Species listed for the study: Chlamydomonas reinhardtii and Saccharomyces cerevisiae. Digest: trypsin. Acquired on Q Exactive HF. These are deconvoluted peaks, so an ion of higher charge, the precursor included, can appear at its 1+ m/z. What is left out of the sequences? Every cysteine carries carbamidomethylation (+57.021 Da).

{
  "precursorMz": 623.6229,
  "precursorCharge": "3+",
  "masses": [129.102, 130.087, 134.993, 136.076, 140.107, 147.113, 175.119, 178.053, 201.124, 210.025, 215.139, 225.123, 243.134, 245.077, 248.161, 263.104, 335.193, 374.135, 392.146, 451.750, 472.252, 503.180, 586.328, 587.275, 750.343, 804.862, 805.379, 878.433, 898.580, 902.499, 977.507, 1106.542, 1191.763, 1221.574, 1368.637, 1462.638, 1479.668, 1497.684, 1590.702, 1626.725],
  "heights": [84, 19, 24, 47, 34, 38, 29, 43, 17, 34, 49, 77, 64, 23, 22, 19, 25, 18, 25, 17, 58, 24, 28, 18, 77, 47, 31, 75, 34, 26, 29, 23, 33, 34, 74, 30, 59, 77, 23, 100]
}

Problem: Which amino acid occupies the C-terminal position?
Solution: K (lysine).

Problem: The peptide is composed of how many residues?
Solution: The peptide has 15 residues.

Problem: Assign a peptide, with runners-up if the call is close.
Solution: [Acetyl]-SLEEFDEVKYDHSTK
How sure: 99%

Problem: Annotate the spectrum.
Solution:
y1-H2O	129.102
y1-NH3	130.087
immonium Y	136.076
y1	147.113
a2	215.139
b2-H2O	225.123
b2	243.134
internal DE	245.077
y2	248.161
internal FD	263.104
y3	335.193
internal EFD-H2O	374.135
internal EFD	392.146
y4	472.252
y5	587.275
y6	750.343
y13-H2O²⁺	804.862
y7	878.433
y8	977.507
y9	1106.542
y10	1221.574
y11	1368.637
y12-H2O	1479.668
y12	1497.684
y13	1626.725

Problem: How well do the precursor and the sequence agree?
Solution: The mass error is -0.4 ppm, as the calculated m/z is 623.6231.

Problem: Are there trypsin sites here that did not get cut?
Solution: Missed sites: 1, after K9.